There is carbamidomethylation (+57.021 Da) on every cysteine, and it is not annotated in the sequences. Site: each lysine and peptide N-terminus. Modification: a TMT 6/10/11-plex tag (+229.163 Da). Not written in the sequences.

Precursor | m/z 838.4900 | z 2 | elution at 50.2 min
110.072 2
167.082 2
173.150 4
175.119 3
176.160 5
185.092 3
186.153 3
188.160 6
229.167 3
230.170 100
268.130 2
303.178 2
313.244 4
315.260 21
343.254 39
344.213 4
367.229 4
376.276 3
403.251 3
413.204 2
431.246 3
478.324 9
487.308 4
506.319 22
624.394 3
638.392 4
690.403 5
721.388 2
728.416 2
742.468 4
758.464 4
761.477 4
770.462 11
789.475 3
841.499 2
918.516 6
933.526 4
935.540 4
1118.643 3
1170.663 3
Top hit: LYPSVEKPSTP (99%)
Mods: only the fixed ones
Formula: C72[13C]8H128N14[15N]2O22
Theoretical neutral mass: 1674.9598 Da
Intensity explained: 73%
Bonds covered: 6 of 10
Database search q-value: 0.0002
Species: Mus musculus
Observed mass: 1674.965 Da
Explained peaks: 230.170 [intact tag], 315.260 [a1], 343.254 [b1], 413.204 [internal PSVE], 478.324 [a2], 506.319 [b2], 638.392 [b7(2+)], 690.403 [b4], 758.464 [y5], 761.477 [a5], 770.462 [internal PSVEK], 789.475 [b5], 918.516 [b6], 1170.663 [y9]

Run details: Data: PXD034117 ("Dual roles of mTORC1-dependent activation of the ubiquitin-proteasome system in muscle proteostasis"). Organism(s): Mus musculus. Experimental condition: material: skeletal muscle. Protease used: trypsin. The measurements were made on Q Exactive HF.